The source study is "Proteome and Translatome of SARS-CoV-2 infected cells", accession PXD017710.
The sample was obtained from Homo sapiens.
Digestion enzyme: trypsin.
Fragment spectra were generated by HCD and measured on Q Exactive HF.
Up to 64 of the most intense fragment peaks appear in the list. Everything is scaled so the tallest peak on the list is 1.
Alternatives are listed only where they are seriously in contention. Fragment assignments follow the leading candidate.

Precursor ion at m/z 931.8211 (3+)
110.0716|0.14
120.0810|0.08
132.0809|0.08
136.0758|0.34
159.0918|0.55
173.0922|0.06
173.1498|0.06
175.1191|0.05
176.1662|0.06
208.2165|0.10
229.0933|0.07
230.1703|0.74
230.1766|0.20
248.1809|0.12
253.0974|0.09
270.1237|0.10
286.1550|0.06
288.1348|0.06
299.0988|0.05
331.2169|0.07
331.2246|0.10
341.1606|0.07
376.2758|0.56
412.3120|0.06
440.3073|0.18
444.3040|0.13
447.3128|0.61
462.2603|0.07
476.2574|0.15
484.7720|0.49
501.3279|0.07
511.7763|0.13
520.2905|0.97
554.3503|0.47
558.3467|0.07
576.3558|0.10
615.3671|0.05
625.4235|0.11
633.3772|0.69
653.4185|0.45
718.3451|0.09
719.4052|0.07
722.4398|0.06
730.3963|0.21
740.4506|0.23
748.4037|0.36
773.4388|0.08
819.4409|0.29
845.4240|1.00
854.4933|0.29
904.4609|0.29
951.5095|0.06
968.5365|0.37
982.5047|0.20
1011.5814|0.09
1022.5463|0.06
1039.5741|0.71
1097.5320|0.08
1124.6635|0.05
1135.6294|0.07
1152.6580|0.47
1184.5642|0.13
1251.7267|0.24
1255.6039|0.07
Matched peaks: 376.2758 is y1 | 447.3128 is y2 | 576.3558 is y3 | 633.3772 is y4 | 748.4037 is y5 | 819.4409 is y6 | 982.5047 is y7 | 1097.5320 is y8 | 1184.5642 is y9 | 1255.6039 is y10 | 440.3073 is b2 | 554.3503 is b3 | 653.4185 is b4 | 740.4506 is b5 | 854.4933 is b6 | 968.5365 is b7 | 1039.5741 is b8 | 1152.6580 is b9 | 1251.7267 is b10 | 558.3467 is y3-H2O | 615.3671 is y4-H2O | 730.3963 is y5-H2O | 904.4609 is y15-H2O(2+) | 722.4398 is b5-H2O | 951.5095 is b7-NH3 | 1022.5463 is b8-NH3 | 1135.6294 is b9-NH3 | 412.3120 is a2 | 625.4235 is a4 | 1011.5814 is a8 | 1124.6635 is a9 | 173.0922 is internal TA | 229.0933 is internal NN | 270.1237 is internal WT-H2O | 286.1550 is internal VW | 288.1348 is internal WT | 136.0758 is immonium Y | 159.0918 is immonium W | 230.1703 is whole tag
Proposed peptide: (tmt)-PLNVSNNALVWTASDYADGEAK(tmt) - 99%
Molecular formula: C118[13C]8H195N29[15N]2O40
Calculated monoisotopic mass: 2792.4387 Da
Error: +1.0 ppm
Intensity explained: 68%
Protein match: E3 SUMO-protein ligase RanBP2 (RANBP2, P49792)
Protein positions: 2995-3016
Neutral mass: 2792.441 Da
Residues whose order the peaks leave open: P1-L2, W11-T12